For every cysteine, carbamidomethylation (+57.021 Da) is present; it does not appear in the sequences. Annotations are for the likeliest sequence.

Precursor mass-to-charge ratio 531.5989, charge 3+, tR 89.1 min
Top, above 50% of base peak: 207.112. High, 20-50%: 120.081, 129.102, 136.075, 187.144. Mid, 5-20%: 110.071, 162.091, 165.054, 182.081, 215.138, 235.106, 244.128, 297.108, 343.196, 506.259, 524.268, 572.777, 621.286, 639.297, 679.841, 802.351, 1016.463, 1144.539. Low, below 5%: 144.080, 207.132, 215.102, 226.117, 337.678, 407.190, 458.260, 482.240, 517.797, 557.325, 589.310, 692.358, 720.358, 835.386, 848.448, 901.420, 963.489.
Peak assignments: {"y1 +Y": 182.081, "y2 +D": 297.108, "y4 +KV": 524.268, "y5 +D": 639.297, "y6 +Y": 802.351, "y7 +V": 901.420, "y8 +D": 1016.463, "y9 +K": 1144.539, "y9 2+": 572.777, "y11 2+ +TI": 679.841, "b2 +SF": 235.106, "b6": 692.358, "y4-H2O": 506.259, "y5-H2O": 621.286, "b6-H2O 2+": 337.678, "a2": 207.112, "internal-TI-CO": 187.144, "internal-DV": 215.102, "internal-TI": 215.138, "internal-KD": 244.128, "internal-KDV": 343.196, "internal-YDK": 407.190, "internal-TIKD": 458.260, "F immonium": 120.081, "Y immonium": 136.075}
Proposed sequence: SFTIKDVYDKVDY
Reliability: 0.99
Could also be: n/a
Modifications: none; Chemical formula: C74H109N15O24; Theoretical neutral mass: 1591.7770 Da; Share of listed intensity explained: 75%; Backbone bonds with an ion: 9 of 12; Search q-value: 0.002; From protein: Flotillin-2 (FLOT2, Q14254); Taxon: Homo sapiens; Precursor neutral mass: 1591.775 Da

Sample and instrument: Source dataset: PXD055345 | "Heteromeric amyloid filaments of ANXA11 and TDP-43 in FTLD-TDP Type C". Species of origin: Homo sapiens. The sample: material: prefrontal cortex, sarkosyl-insoluble filament extract; clinical group: FTLD-TDP type C; extract: sarkosyl-insoluble, chymotrypsin digest; fraction: 5. Digest: chymotrypsin. Spectra were acquired by HCD fragmentation; the instrument was Q Exactive Plus.